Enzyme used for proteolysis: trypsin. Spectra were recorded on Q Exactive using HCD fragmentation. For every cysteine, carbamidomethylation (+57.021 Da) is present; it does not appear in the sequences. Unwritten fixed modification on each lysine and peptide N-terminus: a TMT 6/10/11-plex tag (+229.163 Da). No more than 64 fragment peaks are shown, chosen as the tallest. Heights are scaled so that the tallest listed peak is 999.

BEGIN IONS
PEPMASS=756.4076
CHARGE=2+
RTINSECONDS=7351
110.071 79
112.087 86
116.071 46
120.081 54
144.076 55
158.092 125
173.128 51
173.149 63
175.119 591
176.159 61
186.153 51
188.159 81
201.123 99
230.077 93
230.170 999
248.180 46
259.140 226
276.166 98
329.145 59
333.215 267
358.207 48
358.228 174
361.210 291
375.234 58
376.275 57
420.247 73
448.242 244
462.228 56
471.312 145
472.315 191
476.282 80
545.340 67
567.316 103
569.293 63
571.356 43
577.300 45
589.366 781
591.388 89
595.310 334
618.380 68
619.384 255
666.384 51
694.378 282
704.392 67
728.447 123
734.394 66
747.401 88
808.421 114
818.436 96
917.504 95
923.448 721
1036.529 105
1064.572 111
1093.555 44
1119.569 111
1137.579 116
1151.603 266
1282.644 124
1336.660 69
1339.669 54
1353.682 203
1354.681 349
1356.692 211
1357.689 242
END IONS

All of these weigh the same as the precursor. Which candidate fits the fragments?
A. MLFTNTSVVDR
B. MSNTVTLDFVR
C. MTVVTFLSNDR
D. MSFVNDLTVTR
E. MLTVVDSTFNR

Best fit: D
Totals of matched b and y ions: 3 for A, 5 for B, 3 for C, 18 for D and 3 for E.

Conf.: 99%
Peaks accounted for:
- 175.119: y1
- 276.166: y2
- 375.234: y3
- 476.282: y4
- 589.366: y5
- 704.392: y6
- 818.436: y7
- 917.504: y8
- 1064.572: y9
- 1151.603: y10
- 361.210: b1
- 448.242: b2
- 595.310: b3
- 694.378: b4
- 808.421: b5
- 923.448: b6
- 1036.529: b7
- 1137.579: b8
- 158.092: y1-NH3
- 259.140: y2-NH3
- 358.207: y3-NH3
- 571.356: y5-H2O
- 577.300: b3-H2O
- 1119.569: b8-H2O
- 333.215: a1
- 420.247: a2
- 567.316: a3
- 666.384: a4
- 747.401: prec-H2O²⁺
- 173.128: internal TV-CO
- 201.123: internal TV
- 230.077: internal ND
- 329.145: internal VND
- 112.087: immonium R-NH3
- 120.081: immonium F
- 230.170: intact tag